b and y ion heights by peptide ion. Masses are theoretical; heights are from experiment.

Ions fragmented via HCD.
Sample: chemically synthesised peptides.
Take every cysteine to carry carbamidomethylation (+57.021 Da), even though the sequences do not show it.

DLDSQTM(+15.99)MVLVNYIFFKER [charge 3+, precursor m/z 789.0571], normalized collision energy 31
175.119	26	y1
229.118	100	b2
304.162	14	y2
344.145	60	b3
363.700	6	y5 2+
420.242	7	y6 2+
431.177	18	b4
432.257	22	y3
558.795	15	y8 2+
579.325	29	y4
608.330	11	y9 2+
660.284	8	b6
664.872	27	y10 2+
714.406	25	y11 2+
726.393	74	y5
779.926	20	y12 2+
839.477	39	y6
853.444	20	y13 2+
903.968	38	y14 2+
938.359	2	b8
967.997	6	y15 2+
1002.541	37	y7
1011.513	12	y16 2+
1069.026	21	y17 2+
1116.584	75	y8
1215.652	53	y9
1328.736	57	y10
1427.805	19	y11
1558.845	8	y12

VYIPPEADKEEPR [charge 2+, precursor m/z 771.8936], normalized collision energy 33
175.119	3	y1
263.139	33	b2
272.172	17	y2
376.223	2	b3
401.214	3	y3
487.233	2	y8 2+
535.759	23	y9 2+
584.286	100	y10 2+
640.828	2	y11 2+
658.352	7	y5
773.379	2	y6
844.416	4	y7
973.458	4	y8
1070.511	17	y9
1167.564	43	y10
1280.648	3	y11

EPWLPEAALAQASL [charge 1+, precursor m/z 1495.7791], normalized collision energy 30
219.134	3	y2
227.103	82	b2
413.182	71	b3
418.230	8	y4
489.267	11	y5
526.266	100	b4
623.319	26	b5
673.388	5	y7
823.398	37	b7
894.436	76	b8
970.520	92	y10
1007.520	47	b9
1078.557	34	b10
1206.615	13	b11
1277.652	8	b12